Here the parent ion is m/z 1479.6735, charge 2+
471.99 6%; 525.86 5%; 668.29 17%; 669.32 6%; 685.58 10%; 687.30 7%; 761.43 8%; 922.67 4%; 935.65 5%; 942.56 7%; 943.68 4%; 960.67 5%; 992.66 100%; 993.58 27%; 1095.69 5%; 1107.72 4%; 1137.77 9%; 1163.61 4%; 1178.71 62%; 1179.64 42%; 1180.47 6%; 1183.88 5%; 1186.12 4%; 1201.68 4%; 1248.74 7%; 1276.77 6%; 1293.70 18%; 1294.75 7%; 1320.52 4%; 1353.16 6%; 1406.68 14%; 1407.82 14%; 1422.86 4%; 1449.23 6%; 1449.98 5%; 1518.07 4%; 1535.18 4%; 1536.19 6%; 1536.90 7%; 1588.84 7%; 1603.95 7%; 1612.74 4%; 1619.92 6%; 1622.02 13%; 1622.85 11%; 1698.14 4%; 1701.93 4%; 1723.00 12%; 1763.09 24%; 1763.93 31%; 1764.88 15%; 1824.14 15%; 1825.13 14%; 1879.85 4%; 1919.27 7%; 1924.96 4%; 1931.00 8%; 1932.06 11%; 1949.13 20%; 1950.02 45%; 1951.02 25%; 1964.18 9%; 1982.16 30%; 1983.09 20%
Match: QPESEDKYGTTTSQLDADGSYFLYSR
Confidence: almost certain
Also possible: none found
PTMs: none
Molecular formula: C128H188N32O49
Calculated monoisotopic mass: 2957.3203 Da
Order taken from the database: Q1-Y8, S13-L15, A17-D18, S20-Y21, F22-R26
Peak annotations: 668.29 -> b6-H2O | 685.58 -> y5 | 935.65 -> y7 | 960.67 -> b8-NH3 | 992.66 -> y8 | 993.58 -> y8 M+1 | 1178.71 -> y10 | 1179.64 -> y10 M+1 | 1276.77 -> y11-NH3 | 1293.70 -> y11 | 1294.75 -> y11 M+1 | 1406.68 -> y12 or b13-H2O | 1603.95 -> y14-H2O | 1622.02 -> y14 | 1622.85 -> y14 M+1 | 1723.00 -> y15 | 1763.09 -> b16-H2O | 1763.93 -> b16-NH3 | 1764.88 -> b16-NH3 M+1 | 1824.14 -> y16 | 1825.13 -> y16 M+1 | 1924.96 -> y17 | 1949.13 -> b18-H2O | 1950.02 -> b18-NH3 | 1951.02 -> b18-NH3 M+1 | 1964.18 -> y18-H2O | 1982.16 -> y18 | 1983.09 -> y18 M+1

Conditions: Biological source: Ovis aries. Granulosa cells lysed in SDS buffer; 50 µg protein run on SDS-PAGE, cut into 4 strips, in-gel reduced, alkylated, trypsin digested, C18 cleaned; nanoLC (C18, 90 min gradient) on LTQ Orbitrap Velos Pro, positive DDA top-20 CID. Conditions of this sample: strain: Ile-de-France; material: granulosa cells from preovulatory follicles; fraction: gel band 2. The digestion used trypsin. Spectra from LTQ Orbitrap Velos. Low-resolution MS/MS; allow 0.5 m/z on fragment masses.